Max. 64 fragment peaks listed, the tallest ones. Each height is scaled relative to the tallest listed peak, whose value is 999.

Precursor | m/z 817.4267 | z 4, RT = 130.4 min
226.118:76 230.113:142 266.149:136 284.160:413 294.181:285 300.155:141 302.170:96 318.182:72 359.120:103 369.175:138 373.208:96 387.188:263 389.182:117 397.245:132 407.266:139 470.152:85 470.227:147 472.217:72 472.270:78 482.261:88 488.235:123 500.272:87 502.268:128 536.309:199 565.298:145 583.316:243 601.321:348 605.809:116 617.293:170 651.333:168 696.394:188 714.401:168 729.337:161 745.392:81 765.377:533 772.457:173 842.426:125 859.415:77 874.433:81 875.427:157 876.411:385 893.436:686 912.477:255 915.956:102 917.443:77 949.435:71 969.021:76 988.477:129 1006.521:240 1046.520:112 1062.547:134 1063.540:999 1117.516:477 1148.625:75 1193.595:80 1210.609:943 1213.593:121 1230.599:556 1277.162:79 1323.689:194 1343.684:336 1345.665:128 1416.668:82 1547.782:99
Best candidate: ITSIADIPAGYIDKENELIFGIQNDELFK
ID confidence: confident, 99%
Molecular formula: C149H232N34O48
Bonds covered: 14 of 28
Source protein: Formate acetyltransferase (pfl, Q59934)
Location: 79-107
Protein's organism: Streptococcus mutans
Peak assignments: y2+ (294.181); y3+ (407.266); y4+ (536.309); y5+ (651.333); y6+ (765.377); y7+ (893.436); y8+ (1006.521); y9+ (1063.540); y10+ (1210.609); y10++ (605.809); y11+ (1323.689); y22++ (1277.162); b3+ (302.170); b6+ (601.321); b7+ (714.401); b17++ (915.956); y7-H2O+ (875.427); y7-NH3+ (876.411); y9-NH3+ (1046.520); y10-NH3+ (1193.595); b3-H2O+ (284.160); b4-H2O+ (397.245); b6-H2O+ (583.316); b7-H2O+ (696.394); b16-H2O++ (842.426); int. PAG (226.118); int. IAD (300.155); int. IFG (318.182); int. NDE (359.120); int. TSIA (373.208); int. SIAD (387.188); int. PAGY (389.182); int. PAGYI (502.268); int. PAGYID (617.293)

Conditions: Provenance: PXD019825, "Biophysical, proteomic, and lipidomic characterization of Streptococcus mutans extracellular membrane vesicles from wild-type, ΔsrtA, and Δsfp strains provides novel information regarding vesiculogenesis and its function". This one is from Streptococcus mutans serotype C. Sample conditions: material: cytoplasmic membrane; medium: Terleckyj defined medium; genotype: srtA deletion. Digestion of the proteins employed trypsin. MS instrument: Q Exactive HF.